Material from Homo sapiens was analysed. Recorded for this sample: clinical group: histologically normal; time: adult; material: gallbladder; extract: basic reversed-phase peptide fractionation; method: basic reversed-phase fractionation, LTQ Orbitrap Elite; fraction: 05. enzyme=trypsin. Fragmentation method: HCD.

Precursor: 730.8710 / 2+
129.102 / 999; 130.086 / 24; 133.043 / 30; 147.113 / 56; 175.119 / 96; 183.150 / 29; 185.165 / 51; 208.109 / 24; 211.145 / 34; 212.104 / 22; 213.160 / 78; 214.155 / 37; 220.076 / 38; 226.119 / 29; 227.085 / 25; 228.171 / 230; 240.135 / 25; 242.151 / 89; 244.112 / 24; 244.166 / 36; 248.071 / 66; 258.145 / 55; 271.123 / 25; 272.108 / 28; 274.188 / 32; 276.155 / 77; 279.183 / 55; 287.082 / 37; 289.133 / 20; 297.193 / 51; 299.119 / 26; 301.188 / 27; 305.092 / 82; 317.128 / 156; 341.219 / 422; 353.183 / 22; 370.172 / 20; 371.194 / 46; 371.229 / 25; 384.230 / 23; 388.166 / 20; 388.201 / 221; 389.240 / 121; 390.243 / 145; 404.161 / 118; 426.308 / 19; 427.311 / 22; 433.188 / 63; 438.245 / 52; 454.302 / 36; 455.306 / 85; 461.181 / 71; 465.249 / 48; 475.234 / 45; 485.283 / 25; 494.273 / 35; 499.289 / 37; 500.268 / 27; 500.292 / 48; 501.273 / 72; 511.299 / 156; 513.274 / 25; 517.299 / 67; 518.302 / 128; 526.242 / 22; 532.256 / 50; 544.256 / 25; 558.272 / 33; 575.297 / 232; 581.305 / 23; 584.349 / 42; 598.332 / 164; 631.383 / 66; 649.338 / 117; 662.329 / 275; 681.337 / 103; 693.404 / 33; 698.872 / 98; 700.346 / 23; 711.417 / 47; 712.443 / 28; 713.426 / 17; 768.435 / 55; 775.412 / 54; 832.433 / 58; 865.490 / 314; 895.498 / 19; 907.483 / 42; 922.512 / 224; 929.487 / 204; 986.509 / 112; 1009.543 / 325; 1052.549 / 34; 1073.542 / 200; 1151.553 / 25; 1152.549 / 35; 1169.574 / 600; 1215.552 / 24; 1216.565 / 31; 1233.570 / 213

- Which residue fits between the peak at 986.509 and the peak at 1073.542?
  The gap is 87.033, which matches serine (S), residue mass 87.032.

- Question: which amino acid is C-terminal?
  Arginine (R).

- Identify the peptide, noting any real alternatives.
  VKC(+57.02)SGPGLSPGM(+15.99)VR
ID confidence: 0.99
Also possible: -

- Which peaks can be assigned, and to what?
  133.043 → imm. C(cam)
175.119 → y1
211.145 → b2-NH3
212.104 → int GPG
228.171 → b2
240.135 → int GLS-H2O
258.145 → int GLS
274.188 → y2
287.082 → int C(+57.02)SG-H2O
305.092 → int C(+57.02)SG
388.201 → b3
433.188 → int KC(+57.02)SG
465.249 → y9++
475.234 → b4
511.299 → y5-CH4SO
532.256 → b5
558.272 → y5-NH3
575.297 → y5
598.332 → y6-CH4SO
649.338 → y13-CH4SO++
662.329 → y6
681.337 → y13++
698.872 → precursor-CH4SO++
711.417 → y7-CH4SO
768.435 → y8-CH4SO
775.412 → y7
832.433 → y8
865.490 → y9-CH4SO
922.512 → y10-CH4SO
929.487 → y9
986.509 → y10
1009.543 → y11-CH4SO
1073.542 → y11
1169.574 → y12-CH4SO
1215.552 → y12-H2O
1216.565 → y12-H2O iso1
1233.570 → y12

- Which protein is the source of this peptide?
  Filamin-A (FLNA, P21333), residues 1451 to 1464.

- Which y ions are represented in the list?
  y1, y2, y5, y6, y7, y8, y9, y10, y11, y12 and y13.

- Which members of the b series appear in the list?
  b2, b3, b4 and b5.